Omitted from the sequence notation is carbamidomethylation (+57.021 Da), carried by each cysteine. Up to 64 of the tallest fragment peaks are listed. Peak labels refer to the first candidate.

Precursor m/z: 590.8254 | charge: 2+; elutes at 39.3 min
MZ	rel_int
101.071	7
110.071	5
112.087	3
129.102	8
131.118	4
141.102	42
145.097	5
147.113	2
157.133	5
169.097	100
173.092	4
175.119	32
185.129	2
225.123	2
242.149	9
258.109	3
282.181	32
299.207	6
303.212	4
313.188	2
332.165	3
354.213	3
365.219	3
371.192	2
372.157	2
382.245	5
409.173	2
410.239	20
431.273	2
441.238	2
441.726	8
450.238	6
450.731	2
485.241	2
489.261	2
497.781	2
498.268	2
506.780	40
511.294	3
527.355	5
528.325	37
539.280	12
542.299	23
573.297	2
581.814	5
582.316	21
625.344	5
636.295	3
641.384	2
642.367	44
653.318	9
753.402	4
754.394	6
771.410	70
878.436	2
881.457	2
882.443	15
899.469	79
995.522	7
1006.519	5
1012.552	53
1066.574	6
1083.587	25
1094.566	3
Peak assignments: y1 +R = 175.119, y2 +K = 303.212, y3 +Q = 431.273, y4 +P = 528.325, y5 +N = 642.367, y6 +E = 771.410, y7 +Q = 899.469, y7^2 = 450.238, y8 +L = 1012.552, y8^2 = 506.780, y9 +A = 1083.587, y9^2 = 542.299, b2 +PA = 169.097, b3 +L = 282.181, b4 +Q = 410.239, b5 +E = 539.280, b6 +N = 653.318, b8 +PQ = 878.436, y4-17 = 511.294, y5-17 = 625.344, y6-18 = 753.402, y7-18 = 881.457, y7-17 = 882.443, y7-17^2 = 441.726, y8-17 = 995.522, y8-17^2 = 498.268, b6-17 = 636.295, a2 = 141.102, a4 = 382.245, parent-18^2 = 581.814, parent-17^2 = 582.316, AL-28 internal = 157.133, AL internal = 185.129, LQ internal = 242.149, QE internal = 258.109, ALQ internal = 313.188, PQK internal = 354.213, LQE internal = 371.192, imm. Q = 101.071, imm. R-17 = 112.087
Leading candidate: PALQENPQKR
Estimated confidence: 99%
Modifications: none | Calculated mass: 1179.6360 Da | Share of listed intensity explained: 90% | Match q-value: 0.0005 | Neutral mass: 1179.636 Da | Peptide ends: one end was not made by the enzyme

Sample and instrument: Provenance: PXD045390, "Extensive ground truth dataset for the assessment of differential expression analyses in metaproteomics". The peptides result from digestion with trypsin. Fragmentation was carried out by HCD, with Orbitrap Exploris 480 as the instrument.